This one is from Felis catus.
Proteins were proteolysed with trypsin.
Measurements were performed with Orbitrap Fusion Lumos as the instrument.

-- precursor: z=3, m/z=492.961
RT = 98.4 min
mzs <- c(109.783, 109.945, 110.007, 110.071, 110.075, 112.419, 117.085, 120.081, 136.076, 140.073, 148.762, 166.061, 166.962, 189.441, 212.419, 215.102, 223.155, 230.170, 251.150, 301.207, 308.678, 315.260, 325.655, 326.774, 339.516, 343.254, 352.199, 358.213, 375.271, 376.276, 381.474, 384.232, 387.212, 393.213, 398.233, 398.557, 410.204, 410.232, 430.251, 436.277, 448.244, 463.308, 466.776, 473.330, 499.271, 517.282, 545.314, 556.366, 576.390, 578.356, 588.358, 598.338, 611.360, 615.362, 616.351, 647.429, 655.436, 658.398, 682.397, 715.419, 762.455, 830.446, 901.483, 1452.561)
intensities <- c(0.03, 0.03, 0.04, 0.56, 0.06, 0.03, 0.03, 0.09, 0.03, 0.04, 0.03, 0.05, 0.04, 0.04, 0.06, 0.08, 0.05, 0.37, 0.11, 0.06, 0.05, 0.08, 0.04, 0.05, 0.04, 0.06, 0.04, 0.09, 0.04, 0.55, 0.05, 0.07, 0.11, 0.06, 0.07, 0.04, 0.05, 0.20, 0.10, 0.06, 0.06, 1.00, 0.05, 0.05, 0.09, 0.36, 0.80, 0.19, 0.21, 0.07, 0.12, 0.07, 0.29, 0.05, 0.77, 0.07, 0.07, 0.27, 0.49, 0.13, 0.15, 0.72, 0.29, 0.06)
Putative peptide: (+229.16)-AESVVDALSK(+229.16)
Certainty: confident, 99%
Mods: a TMT 6/10/11-plex tag on the N-terminus and a TMT 6/10/11-plex tag on K10; Molecular formula: C59[13C]8H115N13[15N]2O21; Theoretical neutral mass: 1475.8601 Da; Intensity explained: 51%; Cleavages seen: 9 of 9; Species: Felis catus; Neutral mass: 1475.861 Da; Order taken from the database: none
Fragment annotation:
463.308	y2
616.351	b4
830.446	b6
376.276	y1
230.170	whole tag
517.282	b3
901.483	b7
576.390	y3
762.455	y5
715.419	b5
588.358	a4
430.251	b2
499.271	b3-H2O
215.102	internal VD
598.338	b4-H2O
647.429	y4
301.207	b1
223.155	y2-H2O^2